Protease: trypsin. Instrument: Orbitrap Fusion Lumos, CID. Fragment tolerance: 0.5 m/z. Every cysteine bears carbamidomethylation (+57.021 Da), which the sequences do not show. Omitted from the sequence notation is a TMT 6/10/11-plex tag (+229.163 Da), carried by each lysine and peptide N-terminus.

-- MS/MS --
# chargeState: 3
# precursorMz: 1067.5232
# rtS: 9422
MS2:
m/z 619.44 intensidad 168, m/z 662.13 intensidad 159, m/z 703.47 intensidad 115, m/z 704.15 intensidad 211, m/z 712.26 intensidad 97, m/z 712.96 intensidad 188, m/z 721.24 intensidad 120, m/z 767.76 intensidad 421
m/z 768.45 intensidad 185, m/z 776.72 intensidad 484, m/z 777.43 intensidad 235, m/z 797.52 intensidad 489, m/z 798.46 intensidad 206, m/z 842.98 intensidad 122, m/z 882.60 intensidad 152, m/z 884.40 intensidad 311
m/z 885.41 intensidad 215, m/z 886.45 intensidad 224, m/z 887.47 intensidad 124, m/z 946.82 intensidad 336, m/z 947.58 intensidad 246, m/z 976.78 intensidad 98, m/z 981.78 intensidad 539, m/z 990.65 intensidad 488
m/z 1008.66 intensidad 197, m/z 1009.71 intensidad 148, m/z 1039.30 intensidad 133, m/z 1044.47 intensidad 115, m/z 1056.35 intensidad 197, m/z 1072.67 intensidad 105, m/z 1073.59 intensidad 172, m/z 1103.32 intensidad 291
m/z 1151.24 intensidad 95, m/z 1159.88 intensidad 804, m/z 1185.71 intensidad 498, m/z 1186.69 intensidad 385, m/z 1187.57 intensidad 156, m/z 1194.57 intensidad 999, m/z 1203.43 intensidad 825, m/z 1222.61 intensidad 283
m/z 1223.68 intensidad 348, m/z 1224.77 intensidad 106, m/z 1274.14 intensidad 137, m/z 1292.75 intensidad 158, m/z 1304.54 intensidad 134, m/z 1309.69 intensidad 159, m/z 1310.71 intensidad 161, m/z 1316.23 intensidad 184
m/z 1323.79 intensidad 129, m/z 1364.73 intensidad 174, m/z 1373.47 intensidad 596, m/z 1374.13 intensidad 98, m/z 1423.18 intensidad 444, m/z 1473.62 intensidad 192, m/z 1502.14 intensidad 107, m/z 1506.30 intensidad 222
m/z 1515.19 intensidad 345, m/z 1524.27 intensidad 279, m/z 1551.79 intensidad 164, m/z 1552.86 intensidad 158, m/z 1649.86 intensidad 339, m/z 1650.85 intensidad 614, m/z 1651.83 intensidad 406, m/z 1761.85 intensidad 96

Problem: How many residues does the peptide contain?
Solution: The peptide has 26 residues.

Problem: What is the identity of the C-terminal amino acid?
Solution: Histidine [H].

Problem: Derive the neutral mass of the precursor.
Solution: 3199.548 Da, found by subtracting 1.00728 from the m/z and multiplying the difference by 3.

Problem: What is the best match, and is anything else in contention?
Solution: EMEPLGWIHTQPNESPQLSPQDVTTH - high

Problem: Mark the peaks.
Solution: [(619.44, "b3"), (662.13, "b9(2+)"), (776.72, "b11(2+) or y14(2+)"), (797.52, "y7"), (798.46, "y7 M+1"), (884.40, "y8"), (885.41, "y8 M+1"), (886.45, "b6"), (887.47, "b6 M+1"), (946.82, "b14(2+)"), (1008.66, "y18(2+)"), (1072.67, "b7"), (1185.71, "b8"), (1222.61, "y11"), (1309.69, "y12"), (1310.71, "y12 M+1"), (1551.79, "b11"), (1552.86, "b11 M+1"), (1649.86, "y15")]